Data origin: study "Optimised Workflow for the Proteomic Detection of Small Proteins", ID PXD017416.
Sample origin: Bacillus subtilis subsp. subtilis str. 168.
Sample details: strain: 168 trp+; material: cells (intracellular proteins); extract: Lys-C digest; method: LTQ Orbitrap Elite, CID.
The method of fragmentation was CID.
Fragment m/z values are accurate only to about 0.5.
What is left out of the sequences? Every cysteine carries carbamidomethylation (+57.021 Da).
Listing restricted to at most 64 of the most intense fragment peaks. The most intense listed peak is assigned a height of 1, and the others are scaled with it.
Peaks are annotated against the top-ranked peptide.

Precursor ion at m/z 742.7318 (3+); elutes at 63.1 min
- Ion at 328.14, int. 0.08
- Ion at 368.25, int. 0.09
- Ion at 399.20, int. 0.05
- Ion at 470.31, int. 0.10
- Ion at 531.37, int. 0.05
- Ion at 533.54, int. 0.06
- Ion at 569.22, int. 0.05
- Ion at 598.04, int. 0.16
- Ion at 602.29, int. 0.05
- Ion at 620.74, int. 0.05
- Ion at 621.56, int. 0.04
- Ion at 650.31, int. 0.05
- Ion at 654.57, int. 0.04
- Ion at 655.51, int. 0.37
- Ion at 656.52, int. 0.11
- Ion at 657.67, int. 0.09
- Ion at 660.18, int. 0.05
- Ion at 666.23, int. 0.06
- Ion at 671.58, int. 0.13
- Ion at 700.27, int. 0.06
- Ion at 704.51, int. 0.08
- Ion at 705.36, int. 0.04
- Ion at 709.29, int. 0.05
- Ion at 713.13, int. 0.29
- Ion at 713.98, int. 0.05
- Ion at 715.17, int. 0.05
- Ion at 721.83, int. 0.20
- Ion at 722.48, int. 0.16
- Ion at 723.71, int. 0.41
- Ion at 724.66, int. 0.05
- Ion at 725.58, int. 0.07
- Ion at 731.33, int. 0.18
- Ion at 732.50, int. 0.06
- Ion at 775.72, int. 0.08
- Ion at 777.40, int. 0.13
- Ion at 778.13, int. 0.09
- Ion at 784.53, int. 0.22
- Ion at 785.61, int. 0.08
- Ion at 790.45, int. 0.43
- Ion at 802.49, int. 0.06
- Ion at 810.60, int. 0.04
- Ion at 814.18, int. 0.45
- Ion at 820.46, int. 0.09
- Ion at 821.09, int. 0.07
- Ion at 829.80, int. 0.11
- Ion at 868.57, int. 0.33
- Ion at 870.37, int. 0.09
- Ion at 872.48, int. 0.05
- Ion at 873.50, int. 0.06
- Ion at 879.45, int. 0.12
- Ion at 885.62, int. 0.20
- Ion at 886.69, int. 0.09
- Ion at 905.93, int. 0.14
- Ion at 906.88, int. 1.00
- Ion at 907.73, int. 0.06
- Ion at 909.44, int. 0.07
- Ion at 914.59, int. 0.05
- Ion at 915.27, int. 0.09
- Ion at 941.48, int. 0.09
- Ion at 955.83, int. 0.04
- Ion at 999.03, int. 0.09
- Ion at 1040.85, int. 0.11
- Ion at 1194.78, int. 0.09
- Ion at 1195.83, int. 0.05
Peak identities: 655.51 = y7 | 784.53 = y8 +E | 885.62 = y9 +T | 829.80 = y15^2 | 879.45 = y16^2 +V | 914.59 = y17^2 +A | 328.14 = b3 +(+26.02)-DAD | 399.20 = b4 +A | 470.31 = b5 +A | 569.22 = b6 +V | 810.60 = b8 +QI | 909.44 = b9 +V | 533.54 = b10^2 +R | 1194.78 = b11 +E | 598.04 = b11^2 | 671.58 = b12^2 +F | 721.83 = b13^2 +T | 955.83 = b18^2 | 1040.85 = b20^2 +AV | 868.57 = y9-NH3 | 713.13 = b13-H2O^2 | 777.40 = b14-H2O^2 | 870.37 = b16^2 or y16-H2O^2 | 656.52 = y7 M+1 | 785.61 = y8 M+1 | 886.69 = y9 M+1 | 1195.83 = b11 M+1
Interpretation: (+26.02)-DADAAVQIVREFTEPAAVAVK
Match confidence: 0.75
Other possibilities: something else 0.25
Measured neutral mass: 2225.174 Da